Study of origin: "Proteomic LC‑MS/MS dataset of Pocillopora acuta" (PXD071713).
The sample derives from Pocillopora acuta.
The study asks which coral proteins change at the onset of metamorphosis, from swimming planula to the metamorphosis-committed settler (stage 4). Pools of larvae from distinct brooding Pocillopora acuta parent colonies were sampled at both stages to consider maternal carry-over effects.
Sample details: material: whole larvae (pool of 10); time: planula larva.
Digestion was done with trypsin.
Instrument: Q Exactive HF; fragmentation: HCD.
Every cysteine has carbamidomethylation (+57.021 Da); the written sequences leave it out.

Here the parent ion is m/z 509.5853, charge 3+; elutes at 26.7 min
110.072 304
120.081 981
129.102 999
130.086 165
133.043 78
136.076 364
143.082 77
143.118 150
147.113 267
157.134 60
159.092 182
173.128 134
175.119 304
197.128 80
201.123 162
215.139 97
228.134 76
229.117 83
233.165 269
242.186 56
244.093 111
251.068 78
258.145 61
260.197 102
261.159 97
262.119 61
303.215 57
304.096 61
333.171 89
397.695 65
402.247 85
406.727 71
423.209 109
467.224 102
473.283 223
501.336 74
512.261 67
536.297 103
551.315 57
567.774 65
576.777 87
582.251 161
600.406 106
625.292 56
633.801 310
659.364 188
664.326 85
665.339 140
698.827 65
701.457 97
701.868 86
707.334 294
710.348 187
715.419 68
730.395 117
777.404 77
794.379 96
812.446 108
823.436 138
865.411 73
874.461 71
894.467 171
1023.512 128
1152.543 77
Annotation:
mz,ion
120.08,imm. F
136.08,imm. Y
633.80,y10²⁺
175.12,y1
707.33,y11²⁺
233.17,a2
710.35,y5
894.47,y7
582.25,y4
823.44,y6
1023.51,y8
244.09,int. NE
467.22,y3
261.16,b2
576.78,y9²⁺
1152.54,y9
512.26,y8²⁺
567.77,y9-H2O²⁺
698.83,y11-NH3²⁺
262.12,int. FN
242.19,int. LK
625.29,y10-NH3²⁺
First choice: IFNEEALKDYER (confidence 99%)
Mods: none
Calculated mass: 1525.7413 Da
Error: -4.7 ppm
Cleavages seen: 10 of 11
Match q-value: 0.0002